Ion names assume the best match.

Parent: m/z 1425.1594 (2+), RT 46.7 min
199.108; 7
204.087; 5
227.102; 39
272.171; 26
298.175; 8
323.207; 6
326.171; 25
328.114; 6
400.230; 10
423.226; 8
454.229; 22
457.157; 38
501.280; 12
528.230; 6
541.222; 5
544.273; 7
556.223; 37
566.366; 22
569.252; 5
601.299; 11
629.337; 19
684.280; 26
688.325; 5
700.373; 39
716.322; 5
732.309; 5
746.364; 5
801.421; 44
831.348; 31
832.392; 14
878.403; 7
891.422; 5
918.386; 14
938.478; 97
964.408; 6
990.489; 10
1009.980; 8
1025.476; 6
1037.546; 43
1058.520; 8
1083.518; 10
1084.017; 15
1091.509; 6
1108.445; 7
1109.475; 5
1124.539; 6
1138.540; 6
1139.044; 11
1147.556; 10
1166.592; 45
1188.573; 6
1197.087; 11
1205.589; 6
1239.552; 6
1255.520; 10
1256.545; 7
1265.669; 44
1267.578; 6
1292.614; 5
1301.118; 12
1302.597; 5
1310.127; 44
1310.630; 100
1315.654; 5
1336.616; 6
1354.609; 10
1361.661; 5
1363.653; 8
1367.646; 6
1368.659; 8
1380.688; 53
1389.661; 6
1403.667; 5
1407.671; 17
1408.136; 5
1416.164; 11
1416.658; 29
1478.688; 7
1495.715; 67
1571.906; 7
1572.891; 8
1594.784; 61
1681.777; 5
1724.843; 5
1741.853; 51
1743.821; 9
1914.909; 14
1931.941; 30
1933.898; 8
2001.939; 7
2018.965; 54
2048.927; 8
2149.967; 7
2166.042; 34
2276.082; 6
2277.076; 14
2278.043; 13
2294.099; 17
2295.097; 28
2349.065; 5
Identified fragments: [(199.108, "int PE-CO"), (227.102, "int PE"), (272.171, "y2+"), (326.171, "int PEV"), (328.114, "b3+"), (400.230, "y3+"), (454.229, "int PEVQ"), (457.157, "b4+"), (501.280, "y4+"), (528.230, "a5+"), (556.223, "b5+"), (601.299, "int PEVQF"), (629.337, "y5+"), (684.280, "b6+"), (700.373, "y6+"), (801.421, "y7+"), (831.348, "b7+"), (918.386, "b8+"), (938.478, "y8+"), (1009.980, "y17++"), (1037.546, "y9+"), (1083.518, "y18++"), (1084.017, "y18++ M+1"), (1108.445, "b9+"), (1138.540, "y19-H2O++"), (1139.044, "y19-NH3++"), (1147.556, "y19++"), (1166.592, "y10+"), (1188.573, "y20-NH3++"), (1197.087, "y20++"), (1255.520, "b10+"), (1265.669, "y11+"), (1301.118, "y22-H2O++"), (1310.127, "y22++"), (1310.630, "y22++ M+1"), (1354.609, "b11+"), (1363.653, "y12-NH3+"), (1367.646, "y23++"), (1380.688, "y12+"), (1416.164, "parent-H2O++"), (1416.658, "parent-NH3++"), (1478.688, "y13-NH3+"), (1495.715, "y13+"), (1594.784, "y14+"), (1724.843, "y15-NH3+"), (1741.853, "y15+"), (1914.909, "y16-NH3+"), (1931.941, "y16+"), (2001.939, "y17-NH3+"), (2018.965, "y17+"), (2149.967, "b18+"), (2166.042, "y18+"), (2276.082, "y19-H2O+"), (2277.076, "y19-NH3+"), (2294.099, "y19+"), (2295.097, "y19+ M+1"), (2349.065, "b20+")]
Peptide call: DDPEVQFSW[+3.9949]FVDDVEVHTAQTQPR
How sure: 90%
Modifications: oxidation to kynurenine on W9; Elemental formula: C125H181N33O44; Calculated mass: 2848.2940 Da; Precursor error: +3.6 ppm; Matched intensity: 82%; Bonds covered: 22 of 23; Precursor neutral mass: 2848.304 Da

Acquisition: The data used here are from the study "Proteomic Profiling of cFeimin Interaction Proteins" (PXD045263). The sample was prepared from Homo sapiens. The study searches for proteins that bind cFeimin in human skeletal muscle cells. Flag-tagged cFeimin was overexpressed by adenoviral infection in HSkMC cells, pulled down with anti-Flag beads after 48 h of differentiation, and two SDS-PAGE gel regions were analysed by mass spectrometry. Sample details: strain: HSkMC; material: skeletal muscle cells; genotype: overexpression of Flag-tagged cFeimin; treatment: adenoviral infection; bait Flag-cFeimin; time: 48 h differentiation; extract: anti-Flag (DYKDDDK) agarose pull-down; fraction: gel region 75-150 kDa. Protease: trypsin. How were the spectra acquired? On Orbitrap Fusion, using HCD.